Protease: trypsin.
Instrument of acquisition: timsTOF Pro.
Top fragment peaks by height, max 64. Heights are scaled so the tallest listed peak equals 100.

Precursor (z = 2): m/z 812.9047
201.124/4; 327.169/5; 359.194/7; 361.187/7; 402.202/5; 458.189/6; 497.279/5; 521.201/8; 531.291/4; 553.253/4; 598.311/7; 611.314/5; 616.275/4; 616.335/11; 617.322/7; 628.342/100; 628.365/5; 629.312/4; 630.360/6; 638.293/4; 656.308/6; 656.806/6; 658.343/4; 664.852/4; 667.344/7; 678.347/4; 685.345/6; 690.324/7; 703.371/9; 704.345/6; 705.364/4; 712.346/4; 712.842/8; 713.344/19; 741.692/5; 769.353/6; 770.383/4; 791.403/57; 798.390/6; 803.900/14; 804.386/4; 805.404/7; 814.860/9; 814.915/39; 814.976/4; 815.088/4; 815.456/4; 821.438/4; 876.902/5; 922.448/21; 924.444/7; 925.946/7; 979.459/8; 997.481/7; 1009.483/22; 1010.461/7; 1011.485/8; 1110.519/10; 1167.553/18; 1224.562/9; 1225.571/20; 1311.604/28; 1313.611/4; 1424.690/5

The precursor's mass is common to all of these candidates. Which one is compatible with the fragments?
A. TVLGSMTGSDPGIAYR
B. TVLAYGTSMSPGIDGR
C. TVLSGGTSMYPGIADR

C, which is TVLSGGTSMYPGIADR. The matched b and y ions number 7 for A, 7 for B and 17 for C.

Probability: 0.99
Explained peaks:
361.187 → y3
531.291 → y5
628.342 → y6
791.403 → y7
922.448 → y8
1009.483 → y9
1110.519 → y10
1167.553 → y11
1224.562 → y12
1311.604 → y13
656.308 → y13 2+
1424.690 → y14
712.842 → y14 2+
201.124 → b2
616.335 → b7
703.371 → b8
997.481 → b10
611.314 → y6-NH3
704.345 → y14-NH3 2+
497.279 → b6-H2O
685.345 → b8-H2O
979.459 → b10-H2O
803.900 → p-H2O 2+
804.386 → p-NH3 2+
656.806 → y13 2+ 13C